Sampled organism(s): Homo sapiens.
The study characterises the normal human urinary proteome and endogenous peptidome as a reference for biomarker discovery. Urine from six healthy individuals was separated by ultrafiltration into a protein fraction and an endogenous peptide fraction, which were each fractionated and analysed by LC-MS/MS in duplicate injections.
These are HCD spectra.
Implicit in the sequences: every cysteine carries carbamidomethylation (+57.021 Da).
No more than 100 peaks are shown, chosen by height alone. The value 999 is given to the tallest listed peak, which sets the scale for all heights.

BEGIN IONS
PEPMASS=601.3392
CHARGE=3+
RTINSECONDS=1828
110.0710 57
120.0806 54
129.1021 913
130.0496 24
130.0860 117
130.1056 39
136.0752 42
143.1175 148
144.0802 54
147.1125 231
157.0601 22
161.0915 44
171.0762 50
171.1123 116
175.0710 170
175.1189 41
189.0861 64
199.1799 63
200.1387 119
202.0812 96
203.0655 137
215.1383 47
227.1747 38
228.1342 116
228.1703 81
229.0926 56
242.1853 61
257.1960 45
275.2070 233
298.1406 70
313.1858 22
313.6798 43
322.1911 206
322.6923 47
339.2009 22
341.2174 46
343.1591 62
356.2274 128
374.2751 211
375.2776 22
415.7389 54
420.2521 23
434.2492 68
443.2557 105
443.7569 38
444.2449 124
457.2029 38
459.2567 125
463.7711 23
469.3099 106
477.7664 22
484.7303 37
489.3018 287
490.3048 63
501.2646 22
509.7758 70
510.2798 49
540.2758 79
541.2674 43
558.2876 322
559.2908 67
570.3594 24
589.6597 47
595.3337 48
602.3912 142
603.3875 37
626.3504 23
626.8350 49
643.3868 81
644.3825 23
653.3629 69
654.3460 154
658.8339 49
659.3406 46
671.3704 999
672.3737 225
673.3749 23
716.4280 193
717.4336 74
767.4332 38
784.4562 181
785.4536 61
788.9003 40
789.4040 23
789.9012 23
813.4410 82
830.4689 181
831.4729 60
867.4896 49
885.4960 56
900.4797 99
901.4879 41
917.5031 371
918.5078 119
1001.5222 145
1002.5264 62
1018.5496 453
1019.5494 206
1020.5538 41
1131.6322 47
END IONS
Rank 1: DSLKNILTSNNIDVKK
Confidence: secure, 99%
Mods: none | Chemical formula: C77H136N22O27 | Mass error: +0.7 ppm | Matched intensity: 85% | Cleavages seen: 12 of 15 | Species: Homo sapiens | Order not shown by the fragments: D1-S2, L3-K4, N11-I12
Ion assignments:
* 671.37 = b6
* 129.10 = y1-H2O
* 1018.55 = y9
* 917.50 = y8
* 558.29 = b5
* 489.30 = y4
* 275.21 = y2
* 147.11 = y1
* 672.37 = b6 isotope
* 374.28 = y3
* 1019.55 = y9 isotope
* 716.43 = y6
* 784.46 = b7
* 830.47 = y7
* 175.07 = a2
* 654.35 = b6-NH3
* 1001.52 = y9-NH3
* 203.07 = b2
* 356.23 = internal LKN
* 459.26 = y8 2+
* 444.24 = b4
* 918.51 = y8 isotope
* 200.14 = internal NI-CO
* 130.09 = y1-NH3
* 228.13 = internal NI
* 469.31 = internal LKNI
* 443.26 = b8 2+
* 900.48 = y8-NH3
* 202.08 = internal SN
* 813.44 = y7-NH3
* 228.17 = internal VK
* 540.28 = b5-H2O
* 717.43 = y6 isotope
* 509.78 = y9 2+
* 298.14 = b3-H2O
* 653.36 = b6-H2O
* 434.25 = b8-H2O 2+
* 559.29 = b5 isotope
* 189.09 = internal TS
* 199.18 = internal IL-CO
* 490.30 = y4 isotope
* 343.16 = internal NID
* 1002.53 = y9-NH3 isotope
* 785.45 = b7 isotope
* 242.19 = internal LK
* 831.47 = y7 isotope
* 229.09 = internal NN
* 885.50 = b8
* 415.74 = y7 2+
* 171.08 = internal TS-H2O
* 867.49 = b8-H2O
* 510.28 = y9 2+ isotope
* 595.33 = p-H2O 3+
* 1131.63 = y10
* 215.14 = internal LT
* 341.22 = internal NIL
* 257.20 = y2-H2O
* 161.09 = internal TS-CO
* 541.27 = b5-NH3
* 1020.55 = y9 2nd isotope
* 901.49 = y8-NH3 isotope
* 130.11 = y1-H2O isotope
* 227.17 = internal IL
* 457.20 = internal NNID
* 443.76 = b8 2+ isotope
* 767.43 = b7-NH3
* 673.37 = b6 2nd isotope
* 477.77 = b9-H2O 2+
* 501.26 = y9-NH3 2+
* 375.28 = y3 isotope